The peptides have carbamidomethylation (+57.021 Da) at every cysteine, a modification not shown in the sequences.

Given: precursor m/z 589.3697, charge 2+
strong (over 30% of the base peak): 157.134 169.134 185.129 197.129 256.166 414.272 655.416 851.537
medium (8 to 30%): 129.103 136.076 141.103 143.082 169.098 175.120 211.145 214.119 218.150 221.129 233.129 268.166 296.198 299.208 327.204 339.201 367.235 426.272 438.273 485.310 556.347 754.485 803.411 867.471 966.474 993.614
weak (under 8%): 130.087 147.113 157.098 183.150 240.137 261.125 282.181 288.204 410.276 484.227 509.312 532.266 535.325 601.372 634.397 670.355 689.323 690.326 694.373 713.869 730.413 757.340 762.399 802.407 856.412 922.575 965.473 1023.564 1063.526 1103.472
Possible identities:
1) LAAAPVVAAPVAK | firm, 99%
Modified residues: none | Mass error: +1.5 ppm | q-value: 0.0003 | Protein match: Putative cuticle protein (BmorCPR70, C0H6R2) | Taxon: Bombyx mori | Precursor neutral mass: 1176.725 Da | Residues the ladder does not order: L1-A2, P10-V11
Assigned peaks: y1-H2O = 129.103, y1-NH3 = 130.087, internal-AP-CO = 141.103, internal-AA = 143.082, y1 = 147.113, a2 = 157.134, internal-AP = 169.098, internal-PV-CO = 169.134, b2 = 185.129, internal-PV = 197.129, internal-AAA = 214.119, y2 = 218.150, internal-AAP = 240.137, b3 = 256.166, internal-APV = 268.166, internal-PVV = 296.198, y3-H2O = 299.208, b4 = 327.204, internal-AAPV = 339.201, internal-APVV = 367.235, y4 = 414.272, y9 2+ = 426.272, internal-PVVAA = 438.273, y5 = 485.310, internal-PVVAAP = 535.325, y6 = 556.347, y7 = 655.416, y8 = 754.485, y9 = 851.537, y10 = 922.575, y11 = 993.614

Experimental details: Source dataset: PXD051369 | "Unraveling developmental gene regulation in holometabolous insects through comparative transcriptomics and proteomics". Organism of origin: Bombyx mori. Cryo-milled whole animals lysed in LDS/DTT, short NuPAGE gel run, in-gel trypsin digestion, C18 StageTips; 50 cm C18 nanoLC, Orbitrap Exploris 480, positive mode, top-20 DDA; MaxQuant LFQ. The proteins had been digested by trypsin. Which instrument and fragmentation? Orbitrap Exploris 480 and HCD.